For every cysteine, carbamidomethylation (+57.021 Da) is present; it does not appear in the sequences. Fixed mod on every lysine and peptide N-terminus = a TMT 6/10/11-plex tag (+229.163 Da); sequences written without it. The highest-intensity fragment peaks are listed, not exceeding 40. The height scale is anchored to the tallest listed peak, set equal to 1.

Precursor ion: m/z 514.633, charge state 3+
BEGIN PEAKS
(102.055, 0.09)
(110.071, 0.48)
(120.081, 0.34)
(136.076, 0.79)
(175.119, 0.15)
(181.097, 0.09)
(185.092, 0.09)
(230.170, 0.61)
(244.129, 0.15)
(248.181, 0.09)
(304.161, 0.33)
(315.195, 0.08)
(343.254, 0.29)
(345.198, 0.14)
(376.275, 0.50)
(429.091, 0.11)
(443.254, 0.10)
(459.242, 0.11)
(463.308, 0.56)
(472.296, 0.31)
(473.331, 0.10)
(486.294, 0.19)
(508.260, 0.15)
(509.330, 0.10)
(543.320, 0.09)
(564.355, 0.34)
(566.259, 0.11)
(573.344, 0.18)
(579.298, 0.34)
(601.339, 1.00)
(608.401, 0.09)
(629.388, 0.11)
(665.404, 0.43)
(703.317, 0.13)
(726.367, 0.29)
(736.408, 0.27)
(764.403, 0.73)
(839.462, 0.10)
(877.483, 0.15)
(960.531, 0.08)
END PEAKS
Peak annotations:
y1: 376.275
y2: 463.308
y3: 564.355
y4: 665.404
b1: 343.254
b2: 472.296
b3: 601.339
b4: 764.403
b5: 877.483
b6-H2O: 960.531
a3: 573.344
a4: 736.408
imm(E): 102.055
imm(Y): 136.076
cleaved tag: 230.170
Sequence: LEEYITTSK
Assignment confidence: high, 99%
PTMs: only the fixed ones
Formula: C64[13C]8H118N12[15N]2O22
Calculated monoisotopic mass: 1540.8754 Da
Intensity explained: 61%
Bond coverage: 8 of 8
Observed mass: 1540.877 Da
Residues the ladder does not order: none

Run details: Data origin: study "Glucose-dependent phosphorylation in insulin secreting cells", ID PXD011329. Source organism: Rattus norvegicus. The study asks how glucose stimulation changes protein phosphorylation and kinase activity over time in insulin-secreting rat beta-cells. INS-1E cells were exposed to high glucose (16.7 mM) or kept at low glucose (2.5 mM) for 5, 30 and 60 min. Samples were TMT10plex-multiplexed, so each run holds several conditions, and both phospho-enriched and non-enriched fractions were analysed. Sample conditions: strain: INS-1E; material: cell lysate; medium: Krebs-Ringer bicarbonate HEPES buffer; multiplexed conditions: high glucose 16.7 mM and low glucose 2.5 mM at 5, 30 and 60 min. Cleaved with trypsin. Spectrometer: LTQ Orbitrap Elite.